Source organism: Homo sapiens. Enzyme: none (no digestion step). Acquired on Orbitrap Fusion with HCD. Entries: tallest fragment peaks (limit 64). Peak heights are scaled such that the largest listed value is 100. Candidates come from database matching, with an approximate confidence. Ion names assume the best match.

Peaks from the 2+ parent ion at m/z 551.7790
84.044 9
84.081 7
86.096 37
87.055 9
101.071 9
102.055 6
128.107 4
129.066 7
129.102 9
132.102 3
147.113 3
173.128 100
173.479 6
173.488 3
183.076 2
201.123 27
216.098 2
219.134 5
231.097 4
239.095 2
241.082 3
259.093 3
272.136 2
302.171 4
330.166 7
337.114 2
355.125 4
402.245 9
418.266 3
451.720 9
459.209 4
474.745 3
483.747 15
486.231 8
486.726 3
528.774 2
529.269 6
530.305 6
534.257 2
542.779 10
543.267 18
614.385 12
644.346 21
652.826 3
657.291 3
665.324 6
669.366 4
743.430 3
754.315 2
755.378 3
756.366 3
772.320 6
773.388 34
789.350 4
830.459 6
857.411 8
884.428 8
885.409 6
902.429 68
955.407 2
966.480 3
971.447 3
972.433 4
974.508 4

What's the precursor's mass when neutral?
Neutral mass = 2 × (m/z − 1.00728) = 1101.543 Da.

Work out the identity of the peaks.
132.102 (y1), 402.245 (y3), 530.305 (y4), 644.346 (y5), 773.388 (y6), 902.429 (y7), 451.720 (y7 2+), 201.123 (b2), 330.166 (b3), 459.209 (b4), 857.411 (b7), 971.447 (b8), 486.231 (b8 2+), 755.378 (y6-H2O), 756.366 (y6-NH3), 884.428 (y7-H2O), 885.409 (y7-NH3), 173.128 (a2), 302.171 (a3), 543.267 (precursor-NH3 2+), 231.097 (int(EE-CO)), 241.082 (int(EE-H2O)), 259.093 (int(EE)), 84.044 (Imm-E-H2O), 86.096 (Imm-L/I), 87.055 (Imm-N), 101.071 (Imm-Q), 102.055 (Imm-E)

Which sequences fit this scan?
SLEENQRNL
Confidence: firm, 99%
Other contenders: none found

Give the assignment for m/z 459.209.
At m/z 459.209 the ion is b4, which denotes the first 4 residues (SLEE), charge 1+.

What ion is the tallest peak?
m/z 173.128 = a2; the first 2 residues (SL), charge 1+, minus CO.